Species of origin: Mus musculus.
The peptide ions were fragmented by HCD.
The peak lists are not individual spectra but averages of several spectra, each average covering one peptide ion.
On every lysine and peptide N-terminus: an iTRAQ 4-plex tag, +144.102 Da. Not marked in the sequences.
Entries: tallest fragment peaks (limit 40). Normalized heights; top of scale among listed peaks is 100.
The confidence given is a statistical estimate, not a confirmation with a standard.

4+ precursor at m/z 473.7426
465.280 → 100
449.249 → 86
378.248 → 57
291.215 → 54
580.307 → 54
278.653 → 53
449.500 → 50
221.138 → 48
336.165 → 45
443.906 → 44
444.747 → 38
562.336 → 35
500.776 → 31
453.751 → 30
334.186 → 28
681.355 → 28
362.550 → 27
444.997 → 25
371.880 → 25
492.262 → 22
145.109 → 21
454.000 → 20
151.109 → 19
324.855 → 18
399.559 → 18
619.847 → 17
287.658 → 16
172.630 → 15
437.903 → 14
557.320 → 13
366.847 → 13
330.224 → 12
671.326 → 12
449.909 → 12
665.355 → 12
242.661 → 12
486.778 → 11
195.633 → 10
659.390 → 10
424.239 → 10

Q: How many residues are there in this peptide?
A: Residues: 13.

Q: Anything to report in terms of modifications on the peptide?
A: Yes, this peptide carries phosphorylation on S3.

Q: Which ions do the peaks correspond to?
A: 465.280 y3+ | 449.249 p-H3PO4++++ | 378.248 y2+ | 291.215 y1+ | 580.307 y4+ | 278.653 b4-H3PO4++ | 449.500 p-H3PO4++++ isotope | 221.138 b3-H3PO4++ | 336.165 b5-H3PO4++ | 562.336 y8++ | 500.776 b7-H3PO4++ | 681.355 y5+ | 145.109 cleaved tag | 151.109 b1++ | 619.847 y9++ | 557.320 b8-H3PO4++ | 366.847 b7+++ | 330.224 int(GK) | 671.326 b5-H3PO4+ | 665.355 b10-H3PO4++

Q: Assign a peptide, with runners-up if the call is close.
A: {"RAS(ph)DDGKLTDSSK": "99%"}

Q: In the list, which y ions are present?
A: y1, y2, y3, y4, y5, y8 and y9.